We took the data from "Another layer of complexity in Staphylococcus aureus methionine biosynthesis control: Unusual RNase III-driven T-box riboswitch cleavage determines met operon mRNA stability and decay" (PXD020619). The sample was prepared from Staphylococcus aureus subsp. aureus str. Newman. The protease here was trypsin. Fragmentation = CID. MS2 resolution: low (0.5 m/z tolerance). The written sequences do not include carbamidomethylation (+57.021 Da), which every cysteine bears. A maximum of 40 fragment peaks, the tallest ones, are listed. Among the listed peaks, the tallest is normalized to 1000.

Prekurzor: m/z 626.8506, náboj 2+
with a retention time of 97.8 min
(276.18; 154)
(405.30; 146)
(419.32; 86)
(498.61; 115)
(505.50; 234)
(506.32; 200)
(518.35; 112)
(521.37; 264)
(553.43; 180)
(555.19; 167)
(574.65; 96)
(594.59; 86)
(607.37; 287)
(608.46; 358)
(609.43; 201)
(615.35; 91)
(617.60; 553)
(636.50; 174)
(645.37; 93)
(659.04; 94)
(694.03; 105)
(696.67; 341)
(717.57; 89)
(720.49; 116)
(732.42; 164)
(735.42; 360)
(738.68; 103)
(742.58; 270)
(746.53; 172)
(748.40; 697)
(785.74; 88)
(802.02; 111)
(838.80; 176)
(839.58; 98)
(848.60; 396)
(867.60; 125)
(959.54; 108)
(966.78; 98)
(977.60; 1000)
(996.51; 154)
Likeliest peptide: FKELVDLFNK
Est. probability: 0.99
Molecular formula: C60H93N13O16 | Monoisotopic mass: 1251.6863 Da | Intensity explained: 36% | Bonds covered: 6 of 9 | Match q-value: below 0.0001 | Organism: Staphylococcus aureus | Observed mass: 1251.687 Da
Annotated peaks: 521.37 y4, 636.50 y5, 735.42 y6, 848.60 y7, 977.60 y8, 553.43 y9++, 276.18 b2, 405.30 b3, 518.35 b4, 732.42 b6, 959.54 y8-H2O